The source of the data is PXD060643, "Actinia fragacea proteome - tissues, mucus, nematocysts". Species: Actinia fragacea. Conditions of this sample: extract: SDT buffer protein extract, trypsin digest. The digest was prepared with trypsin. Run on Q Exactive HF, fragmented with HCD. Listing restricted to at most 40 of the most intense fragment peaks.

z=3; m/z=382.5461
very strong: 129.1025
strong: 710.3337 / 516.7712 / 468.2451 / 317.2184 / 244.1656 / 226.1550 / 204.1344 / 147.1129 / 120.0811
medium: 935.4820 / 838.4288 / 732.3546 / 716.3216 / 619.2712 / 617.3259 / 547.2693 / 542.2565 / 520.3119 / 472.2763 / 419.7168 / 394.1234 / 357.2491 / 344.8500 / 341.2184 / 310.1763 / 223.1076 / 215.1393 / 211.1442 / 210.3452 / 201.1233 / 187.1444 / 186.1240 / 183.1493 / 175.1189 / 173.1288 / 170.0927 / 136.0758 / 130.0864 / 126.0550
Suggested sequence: IPPKYDDLGK
Posterior probability: 99%
Not ruled out: nothing close
Monoisotopic mass: 1144.6128 Da | Backbone bonds with an ion: 8 of 9 | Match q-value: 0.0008 | Protein: Voltage-dependent anion-selective channel protein 2-like (LOC116298539, A0A6P8ICS7) | Location: 4-13 | Observed mass: 1144.616 Da
Annotation: y1-18 (129.1025), y1-17 (130.0864), imm Y (136.0758), y1 (147.1129), a2 (183.1493), y2-18 (186.1240), y2 (204.1344), b2 (211.1442), internal-PK (226.1550), y3 (317.2184), y9^3 (344.8500), internal-YDD (394.1234), y7^2 (419.7168), y8^2 (468.2451), y9^2 (516.7712), y5 (547.2693), internal-PKYDD (619.2712), y6 (710.3337), internal-PPKYDD (716.3216), internal-PKYDDL (732.3546), y7 (838.4288), y8 (935.4820)